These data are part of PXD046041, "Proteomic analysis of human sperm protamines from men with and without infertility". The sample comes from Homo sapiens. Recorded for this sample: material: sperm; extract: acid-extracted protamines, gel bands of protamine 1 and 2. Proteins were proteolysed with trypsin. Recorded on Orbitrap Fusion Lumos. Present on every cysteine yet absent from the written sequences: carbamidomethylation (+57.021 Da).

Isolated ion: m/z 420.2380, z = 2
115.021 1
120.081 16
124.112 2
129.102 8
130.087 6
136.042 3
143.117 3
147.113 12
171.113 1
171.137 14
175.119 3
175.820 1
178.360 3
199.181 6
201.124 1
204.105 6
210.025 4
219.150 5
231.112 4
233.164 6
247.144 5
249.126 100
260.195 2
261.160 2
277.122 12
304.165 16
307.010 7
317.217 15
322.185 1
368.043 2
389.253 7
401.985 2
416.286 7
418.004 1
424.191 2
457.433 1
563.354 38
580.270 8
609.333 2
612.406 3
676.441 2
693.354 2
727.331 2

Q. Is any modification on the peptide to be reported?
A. Yes, as follows: dioxidation on M1.

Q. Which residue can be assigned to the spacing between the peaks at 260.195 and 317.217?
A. Gap of 57.022 observed, consistent with residue mass 57.021 for glycine (G).

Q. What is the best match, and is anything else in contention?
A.
#1 M[+31.9898]IFVGIK (strong)

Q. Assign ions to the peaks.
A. 147.113 (y1), 260.195 (y2), 317.217 (y3), 416.286 (y4), 563.354 (y5), 676.441 (y6), 277.122 (b2), 424.191 (b3), 580.270 (b5), 693.354 (b6), 129.102 (y1-H2O), 130.087 (y1-NH3), 136.042 (a1), 249.126 (a2), 143.117 (GI-CO internal), 171.113 (GI internal), 219.150 (FV-CO internal), 233.164 (IF-CO internal), 247.144 (FV internal), 261.160 (IF internal), 304.165 (FVG internal), 120.081 (F immonium)

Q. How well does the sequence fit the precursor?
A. From the calculated m/z, 420.2384, an error of -1.0 ppm follows.

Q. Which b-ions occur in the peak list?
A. b2, b3, b5 and b6.

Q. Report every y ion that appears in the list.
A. y1, y2, y3, y4, y5 and y6.

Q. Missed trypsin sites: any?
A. It has none.